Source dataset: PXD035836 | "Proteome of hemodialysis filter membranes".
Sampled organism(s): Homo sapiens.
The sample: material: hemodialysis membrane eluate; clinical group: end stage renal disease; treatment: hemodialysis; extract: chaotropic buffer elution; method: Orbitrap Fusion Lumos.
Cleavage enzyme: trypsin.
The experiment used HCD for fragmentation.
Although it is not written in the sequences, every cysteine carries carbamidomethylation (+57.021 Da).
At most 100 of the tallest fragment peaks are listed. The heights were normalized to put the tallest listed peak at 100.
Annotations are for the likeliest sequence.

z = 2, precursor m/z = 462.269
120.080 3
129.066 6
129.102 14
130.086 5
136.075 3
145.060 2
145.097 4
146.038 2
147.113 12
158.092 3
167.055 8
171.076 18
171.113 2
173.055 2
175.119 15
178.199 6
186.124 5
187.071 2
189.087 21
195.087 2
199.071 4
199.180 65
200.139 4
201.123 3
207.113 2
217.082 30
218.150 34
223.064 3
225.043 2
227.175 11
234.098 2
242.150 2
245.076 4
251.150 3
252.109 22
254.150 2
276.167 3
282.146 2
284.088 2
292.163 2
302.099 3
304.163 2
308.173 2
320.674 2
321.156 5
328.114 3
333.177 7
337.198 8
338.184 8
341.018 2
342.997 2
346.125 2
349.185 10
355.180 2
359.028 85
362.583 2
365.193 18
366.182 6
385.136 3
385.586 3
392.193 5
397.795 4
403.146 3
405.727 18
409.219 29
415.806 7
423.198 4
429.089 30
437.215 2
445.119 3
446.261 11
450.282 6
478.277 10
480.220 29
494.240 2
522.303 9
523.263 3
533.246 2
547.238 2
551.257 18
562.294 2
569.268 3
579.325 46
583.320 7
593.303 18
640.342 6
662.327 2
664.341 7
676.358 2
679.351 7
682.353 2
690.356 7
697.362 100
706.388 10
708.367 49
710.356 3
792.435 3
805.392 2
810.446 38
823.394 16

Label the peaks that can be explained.
147.113 [y1 +K]; 218.150 [y2 +A]; 333.177 [y3 +D]; 446.261 [y4 +L]; 583.320 [y5 +H]; 292.163 [y5²⁺]; 640.342 [y6 +G]; 320.674 [y6²⁺]; 697.362 [y7 +G]; 349.185 [y7²⁺]; 810.446 [y8 +L]; 405.727 [y8²⁺]; 227.175 [b2 +IL]; 478.277 [b5 +GGH]; 706.388 [b7 +LD]; 129.102 [y1-H2O]; 130.086 [y1-NH3]; 200.139 [y2-H2O]; 201.123 [y2-NH3]; 679.351 [y7-H2O]; 792.435 [y8-H2O]; 199.180 [a2]; 450.282 [a5]; 252.109 [internal GGH]; 308.173 [internal GHL]; 365.193 [internal LGGH]; 423.198 [internal GHLD]; 437.215 [internal HLDA]

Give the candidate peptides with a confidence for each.
1) ILGGHLDAK - 0.99

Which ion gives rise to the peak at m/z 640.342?
The peak at m/z 640.342 belongs to y6, i.e. the last 6 residues (GHLDAK), charge 1+.